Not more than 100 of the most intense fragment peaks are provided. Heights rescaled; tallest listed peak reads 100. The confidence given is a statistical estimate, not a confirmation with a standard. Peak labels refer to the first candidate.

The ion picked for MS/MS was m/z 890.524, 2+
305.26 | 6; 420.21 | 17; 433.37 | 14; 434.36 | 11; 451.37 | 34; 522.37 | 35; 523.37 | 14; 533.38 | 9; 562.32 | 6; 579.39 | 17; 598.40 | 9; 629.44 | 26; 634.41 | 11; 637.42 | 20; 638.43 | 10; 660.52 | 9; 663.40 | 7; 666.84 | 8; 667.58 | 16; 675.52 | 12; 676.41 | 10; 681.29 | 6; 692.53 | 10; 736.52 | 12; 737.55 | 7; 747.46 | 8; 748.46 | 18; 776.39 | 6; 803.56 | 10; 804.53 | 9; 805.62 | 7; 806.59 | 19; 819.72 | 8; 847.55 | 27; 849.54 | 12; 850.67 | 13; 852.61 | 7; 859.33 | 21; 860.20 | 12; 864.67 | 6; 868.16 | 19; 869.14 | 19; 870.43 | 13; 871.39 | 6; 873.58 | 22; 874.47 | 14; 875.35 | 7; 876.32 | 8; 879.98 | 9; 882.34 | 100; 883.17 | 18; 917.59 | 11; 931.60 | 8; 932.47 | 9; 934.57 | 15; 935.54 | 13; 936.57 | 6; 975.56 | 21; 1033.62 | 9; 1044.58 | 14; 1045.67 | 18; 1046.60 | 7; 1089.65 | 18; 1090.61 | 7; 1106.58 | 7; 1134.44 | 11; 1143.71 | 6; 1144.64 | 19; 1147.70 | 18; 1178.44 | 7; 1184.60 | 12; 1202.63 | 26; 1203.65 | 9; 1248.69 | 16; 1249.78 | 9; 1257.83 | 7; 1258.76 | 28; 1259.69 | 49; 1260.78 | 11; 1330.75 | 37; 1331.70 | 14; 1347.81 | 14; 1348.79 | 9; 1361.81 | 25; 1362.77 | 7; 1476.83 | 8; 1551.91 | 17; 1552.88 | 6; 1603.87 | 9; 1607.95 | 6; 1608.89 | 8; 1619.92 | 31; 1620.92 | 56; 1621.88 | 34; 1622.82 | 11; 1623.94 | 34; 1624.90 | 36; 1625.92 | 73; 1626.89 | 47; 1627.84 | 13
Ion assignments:
451.37 y1 +K[TMTpro]
522.37 y2 +A
637.42 y3 +D
736.52 y4 +V
849.54 y5 +L
675.52 b3 +[TMTpro]-ELQ
803.56 b4 +Q
931.60 b5 +Q
1044.58 b6 +L
1143.71 b7 +V
1258.76 b8 +D
433.37 y1-H2O
523.37 y2 M+1
638.43 y3 M+1
737.55 y4 M+1
Assignment: [TMTpro]-ELQQQLVDAK[TMTpro] (0.90)
Theoretical neutral mass: 1779.0387 Da | Cleavages seen: 7 of 9 | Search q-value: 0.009 | Protein: Gamma-taxilin (TXLNG, Q9NUQ3) | Residues: 298-307 | Order not shown by the fragments: E1-Q3

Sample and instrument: Source organism: Homo sapiens. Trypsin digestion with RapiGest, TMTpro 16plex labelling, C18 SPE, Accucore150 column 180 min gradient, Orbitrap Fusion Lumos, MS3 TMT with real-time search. Sample details: strain: HEK293T; material: cultured cells; extract: AHA-labelled newly synthesized proteins, streptavidin enrichment. Digestion: trypsin. Instrument: Orbitrap Fusion Lumos; fragmentation: CID. The fragment scans are low resolution (about ±0.5 m/z).